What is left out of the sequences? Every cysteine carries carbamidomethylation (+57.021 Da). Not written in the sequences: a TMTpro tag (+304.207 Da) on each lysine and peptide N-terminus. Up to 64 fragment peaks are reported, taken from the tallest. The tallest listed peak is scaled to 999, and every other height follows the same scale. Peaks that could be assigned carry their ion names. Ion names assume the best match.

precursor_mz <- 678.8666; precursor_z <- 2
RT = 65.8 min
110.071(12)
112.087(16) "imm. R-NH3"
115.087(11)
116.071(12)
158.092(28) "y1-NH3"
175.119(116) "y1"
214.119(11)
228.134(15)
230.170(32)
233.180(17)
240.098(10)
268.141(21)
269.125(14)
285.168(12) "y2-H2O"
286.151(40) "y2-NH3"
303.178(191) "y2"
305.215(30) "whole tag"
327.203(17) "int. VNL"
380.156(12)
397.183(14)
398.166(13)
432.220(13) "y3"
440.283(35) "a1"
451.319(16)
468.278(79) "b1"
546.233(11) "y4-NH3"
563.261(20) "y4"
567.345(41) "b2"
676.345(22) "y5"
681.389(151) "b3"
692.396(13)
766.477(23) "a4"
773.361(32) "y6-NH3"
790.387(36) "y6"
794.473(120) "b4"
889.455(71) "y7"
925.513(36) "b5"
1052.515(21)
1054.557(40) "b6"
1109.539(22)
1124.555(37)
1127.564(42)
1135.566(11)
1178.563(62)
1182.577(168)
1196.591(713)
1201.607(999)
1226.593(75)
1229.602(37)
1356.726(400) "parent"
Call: YVNLMEQR [very strong, 99%]
PTMs: only the fixed ones; Share of listed intensity explained: 40%; Protein's organism: Rattus norvegicus; Neutral mass: 1355.719 Da

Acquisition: The specimen is from Rattus norvegicus. The protease used was trypsin. The spectra were recorded on Q Exactive HF.